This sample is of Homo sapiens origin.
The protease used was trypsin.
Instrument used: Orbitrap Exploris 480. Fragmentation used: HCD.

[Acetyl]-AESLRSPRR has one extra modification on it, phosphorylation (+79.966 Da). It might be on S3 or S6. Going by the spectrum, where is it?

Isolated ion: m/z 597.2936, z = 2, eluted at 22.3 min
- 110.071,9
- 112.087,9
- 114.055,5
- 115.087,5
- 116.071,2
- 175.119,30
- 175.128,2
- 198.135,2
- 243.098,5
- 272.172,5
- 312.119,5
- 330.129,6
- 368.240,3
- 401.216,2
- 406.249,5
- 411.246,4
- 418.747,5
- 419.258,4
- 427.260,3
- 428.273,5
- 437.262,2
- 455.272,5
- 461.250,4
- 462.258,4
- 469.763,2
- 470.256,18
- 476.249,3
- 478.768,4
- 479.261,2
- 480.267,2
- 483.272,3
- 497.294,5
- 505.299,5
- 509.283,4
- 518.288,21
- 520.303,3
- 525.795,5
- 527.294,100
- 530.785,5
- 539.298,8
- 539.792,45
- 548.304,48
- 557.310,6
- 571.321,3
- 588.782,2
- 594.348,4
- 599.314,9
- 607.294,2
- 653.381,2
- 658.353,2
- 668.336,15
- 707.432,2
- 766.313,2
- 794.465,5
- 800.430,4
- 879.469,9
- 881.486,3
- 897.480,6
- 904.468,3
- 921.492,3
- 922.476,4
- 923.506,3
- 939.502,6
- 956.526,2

Evidence: b3 at 330.129 and b5 at 599.314. Fits S6. Does not fit S3. The site of modification is S6; the peptide is [Acetyl]-AESLRS[Phospho]PRR.

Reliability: 0.99
Interpreted peaks: imm. R-NH3 112.087, b1 114.055, y1 175.119, b2 243.098, b3-H2O 312.119, b3 330.129, y3-NH3 411.246, y7-H3PO4++ 427.260, y3 428.273, b8-H3PO4++ 461.250, y7++ 476.249, y4-H3PO4 497.294, p-H3PO4++ 548.304, a5 571.321, p-NH3++ 588.782, b5 599.314, b6-H3PO4 668.336, b6 766.313, b8-H3PO4 921.492